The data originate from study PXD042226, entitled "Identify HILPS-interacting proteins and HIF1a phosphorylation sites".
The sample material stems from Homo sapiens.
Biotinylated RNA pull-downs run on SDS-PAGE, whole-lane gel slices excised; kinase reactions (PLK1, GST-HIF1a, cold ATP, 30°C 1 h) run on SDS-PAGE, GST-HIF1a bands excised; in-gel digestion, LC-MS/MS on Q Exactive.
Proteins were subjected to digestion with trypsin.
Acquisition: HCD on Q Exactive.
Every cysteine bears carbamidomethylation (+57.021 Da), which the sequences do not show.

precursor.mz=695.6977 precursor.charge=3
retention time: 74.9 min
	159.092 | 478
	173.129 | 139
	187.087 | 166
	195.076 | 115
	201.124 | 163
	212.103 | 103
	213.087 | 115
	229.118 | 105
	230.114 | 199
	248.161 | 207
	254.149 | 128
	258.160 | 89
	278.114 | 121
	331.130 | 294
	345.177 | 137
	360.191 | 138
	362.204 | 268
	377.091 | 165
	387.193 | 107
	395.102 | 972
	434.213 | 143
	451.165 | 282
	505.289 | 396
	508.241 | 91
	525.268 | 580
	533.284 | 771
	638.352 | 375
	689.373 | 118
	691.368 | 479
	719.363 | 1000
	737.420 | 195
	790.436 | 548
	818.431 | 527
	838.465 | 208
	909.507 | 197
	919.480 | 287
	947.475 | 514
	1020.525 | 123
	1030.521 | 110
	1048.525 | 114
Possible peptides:
- RGGYVWVETQATVIYNTK, 0.99
Modifications: none | Molecular formula: C95H145N25O28 | Theoretical neutral mass: 2084.0691 Da | Precursor error: +1.0 ppm | Backbone bonds with an ion: 13 of 17 | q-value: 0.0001 | Source protein: Hypoxia-inducible factor 1-alpha (HIF1A, Q16665) | Location: 311-328 | Measured neutral mass: 2084.071 Da | Order not fixed by the main ion series: R1-Y4, T17-K18
Fragment ions:
b6 719.363
b5 533.284
y4 525.268
a7 790.436
b7 818.431
b8 947.475
a6 691.368
W immonium 159.092
a5 505.289
y5 638.352
a8 919.480
y3 362.204
y7 838.465
y2 248.161
TQ internal 230.114
y8 909.507
y6 737.420
TV internal 201.124
b4 434.213
TV-28 internal 173.129
y3-17 345.177
a9 1020.525
YN internal 278.114
b9 1048.525
b9-18 1030.521
VE internal 229.118
TQ-18 internal 212.103
y4-17 508.241